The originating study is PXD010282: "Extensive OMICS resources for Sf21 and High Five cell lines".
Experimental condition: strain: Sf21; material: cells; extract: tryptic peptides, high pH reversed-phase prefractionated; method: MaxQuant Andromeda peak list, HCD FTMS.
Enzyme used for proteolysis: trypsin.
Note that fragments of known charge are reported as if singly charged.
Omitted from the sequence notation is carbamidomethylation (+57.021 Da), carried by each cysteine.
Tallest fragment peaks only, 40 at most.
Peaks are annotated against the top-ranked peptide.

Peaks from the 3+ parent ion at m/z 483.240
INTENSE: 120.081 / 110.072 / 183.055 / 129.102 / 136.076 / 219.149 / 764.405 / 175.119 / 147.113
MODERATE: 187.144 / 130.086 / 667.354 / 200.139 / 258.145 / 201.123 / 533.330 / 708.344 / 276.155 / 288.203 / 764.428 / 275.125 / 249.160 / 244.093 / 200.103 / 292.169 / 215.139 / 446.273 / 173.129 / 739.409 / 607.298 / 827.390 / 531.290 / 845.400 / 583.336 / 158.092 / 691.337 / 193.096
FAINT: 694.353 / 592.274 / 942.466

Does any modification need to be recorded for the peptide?
No, none.

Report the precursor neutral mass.
Multiplying (m/z − 1.00728) by 3 gives a neutral mass of 1446.698 Da.

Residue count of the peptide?
A total of 12 residues.

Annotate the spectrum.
[(147.113, "y1 +K"), (276.155, "y2 +E"), (607.298, "y5 +TTE"), (708.344, "y6 +T"), (845.400, "y7 +H"), (942.466, "b8"), (129.102, "y1-H2O"), (130.086, "y1-NH3"), (258.145, "y2-H2O"), (827.390, "y7-H2O"), (219.149, "a2"), (244.093, "int(EN)"), (110.072, "immonium H"), (120.081, "immonium F")]

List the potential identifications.
FVENLHTTTEEK
Confidence: very high, 99%

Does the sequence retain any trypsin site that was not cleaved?
None were missed.

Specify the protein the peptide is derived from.
U3 small nucleolar RNA-associated protein 18 homolog (LOC118268194, A0A9R0D333, Spodoptera frugiperda), residues 26 to 37 (other genes whose proteins hold it: 1).